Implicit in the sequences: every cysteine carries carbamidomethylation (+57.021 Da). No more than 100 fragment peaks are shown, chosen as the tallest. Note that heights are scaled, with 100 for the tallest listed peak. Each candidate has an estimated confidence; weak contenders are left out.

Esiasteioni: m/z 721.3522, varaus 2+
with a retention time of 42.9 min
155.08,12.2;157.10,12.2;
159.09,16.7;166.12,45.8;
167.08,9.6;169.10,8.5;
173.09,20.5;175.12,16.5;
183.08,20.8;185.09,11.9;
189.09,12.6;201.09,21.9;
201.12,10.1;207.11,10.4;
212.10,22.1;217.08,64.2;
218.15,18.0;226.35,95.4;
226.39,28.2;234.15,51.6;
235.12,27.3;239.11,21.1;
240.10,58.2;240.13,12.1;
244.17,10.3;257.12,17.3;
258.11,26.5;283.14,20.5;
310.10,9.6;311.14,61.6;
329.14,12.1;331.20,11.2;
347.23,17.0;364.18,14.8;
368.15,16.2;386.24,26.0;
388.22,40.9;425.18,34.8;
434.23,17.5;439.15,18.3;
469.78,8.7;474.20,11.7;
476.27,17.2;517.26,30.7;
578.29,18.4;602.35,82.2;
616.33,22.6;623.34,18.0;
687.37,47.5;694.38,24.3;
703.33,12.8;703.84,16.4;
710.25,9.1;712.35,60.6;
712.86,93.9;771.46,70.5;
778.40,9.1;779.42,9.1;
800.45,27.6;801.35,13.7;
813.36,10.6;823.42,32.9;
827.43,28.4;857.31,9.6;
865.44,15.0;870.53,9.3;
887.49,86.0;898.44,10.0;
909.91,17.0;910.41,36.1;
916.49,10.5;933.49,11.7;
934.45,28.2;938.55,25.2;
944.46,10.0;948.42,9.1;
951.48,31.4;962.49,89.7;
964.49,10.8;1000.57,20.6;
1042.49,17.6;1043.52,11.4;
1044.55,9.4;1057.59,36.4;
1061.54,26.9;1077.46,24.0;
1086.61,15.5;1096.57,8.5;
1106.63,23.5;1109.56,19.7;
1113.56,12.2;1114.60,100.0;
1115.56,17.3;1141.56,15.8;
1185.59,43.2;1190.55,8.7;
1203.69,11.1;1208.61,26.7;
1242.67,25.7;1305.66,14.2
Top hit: QQAYQEAFEISK
Match confidence: 99%
Mods: none | Precursor mass error: +0.9 ppm | Matched intensity: 25% | Cleavages seen: 8 of 11 | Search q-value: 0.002 | Specificity: one end was not made by the enzyme | Residues the ladder does not order: A3-Y4, S11-K12
Ion assignments: 234.15 = y2, 347.23 = y3, 476.27 = y4, 623.34 = y5, 694.38 = y6, 823.42 = y7, 951.48 = y8, 1185.59 = y10, 257.12 = b2, 934.45 = y8-NH3, 239.11 = b2-H2O, 240.10 = b2-NH3, 311.14 = b3-NH3, 474.20 = b4-NH3, 801.35 = b7-H2O, 948.42 = b8-H2O, 1077.46 = b9-H2O, 1190.55 = b10-H2O, 712.35 = parent-H2O(2+), 712.86 = parent-H2O(2+)+i

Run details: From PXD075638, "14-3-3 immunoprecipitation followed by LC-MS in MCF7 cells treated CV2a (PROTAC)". The material is from Homo sapiens. The study tests whether a molecular glue-based PROTAC (CV2a), linking a 14-3-3/ERα stabilizer to a VHL ligand, stabilizes the 14-3-3/ERα complex in cells. MCF7 cells were treated with vehicle (DMSO) or 10 µM CV2a for 6 or 24 h, and endogenous 14-3-3 was immunoprecipitated and its interactors were profiled by label-free LC-MS/MS. Recorded for this sample: strain: MCF7; material: cells; extract: pan-14-3-3 immunoprecipitation. The sample was digested using trypsin. Precursors were fragmented using HCD; instrument: Orbitrap Exploris 480.